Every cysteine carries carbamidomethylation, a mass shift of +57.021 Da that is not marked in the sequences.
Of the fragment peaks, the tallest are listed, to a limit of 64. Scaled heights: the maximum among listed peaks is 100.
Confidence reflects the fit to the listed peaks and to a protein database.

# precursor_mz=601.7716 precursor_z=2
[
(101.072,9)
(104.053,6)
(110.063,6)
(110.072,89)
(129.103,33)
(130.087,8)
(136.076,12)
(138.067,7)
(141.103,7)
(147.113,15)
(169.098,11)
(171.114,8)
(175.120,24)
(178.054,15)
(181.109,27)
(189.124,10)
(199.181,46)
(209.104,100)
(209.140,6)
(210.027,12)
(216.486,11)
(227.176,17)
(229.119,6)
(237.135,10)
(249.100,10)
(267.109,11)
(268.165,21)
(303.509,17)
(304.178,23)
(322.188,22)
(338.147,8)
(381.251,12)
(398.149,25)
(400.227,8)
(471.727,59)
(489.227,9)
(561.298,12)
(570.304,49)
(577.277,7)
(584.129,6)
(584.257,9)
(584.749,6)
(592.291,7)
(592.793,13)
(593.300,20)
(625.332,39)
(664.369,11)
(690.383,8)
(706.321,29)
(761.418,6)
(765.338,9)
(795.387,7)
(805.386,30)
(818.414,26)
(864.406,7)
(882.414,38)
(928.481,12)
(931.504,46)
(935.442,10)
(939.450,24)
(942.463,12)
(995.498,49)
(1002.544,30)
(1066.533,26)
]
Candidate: MEHVEELCR
Conf.: 99%
Also possible: none
PTMs: only the fixed ones
Elemental formula: C48H79N15O17S2
Explained intensity: 21%
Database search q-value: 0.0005
Precursor neutral mass: 1201.529 Da
Residues whose order the peaks leave open: M1-E2, E6-C8
Assignments: 104.053 -> imm M | 110.072 -> imm H | 175.120 -> y1 | 398.149 -> b3 | 471.727 -> y7 2+ | 577.277 -> y4 | 706.321 -> y5 | 805.386 -> y6
Probable second peptide in the scan: HAISTFM[+15.9949]PQR/2 at m/z 602.30, with 209.104 -> b2 | 322.188 -> b3 | 795.387 -> y6 | 882.414 -> y7 | 995.498 -> y8 | 1066.533 -> y9

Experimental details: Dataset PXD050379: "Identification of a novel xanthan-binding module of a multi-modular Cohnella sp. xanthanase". Organism of origin: Cohnella sp. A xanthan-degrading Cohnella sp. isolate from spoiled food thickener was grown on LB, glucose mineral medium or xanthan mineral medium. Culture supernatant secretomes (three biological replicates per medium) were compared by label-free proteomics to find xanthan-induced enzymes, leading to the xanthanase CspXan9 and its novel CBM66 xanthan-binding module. Conditions of this sample: strain: 56 VKM B-36720; genome: JAZDQE000000000; material: culture supernatant (secretome); extract: in-gel tryptic digest. Protease: trypsin. The instrument was Q Exactive HF, and the fragmentation method was HCD.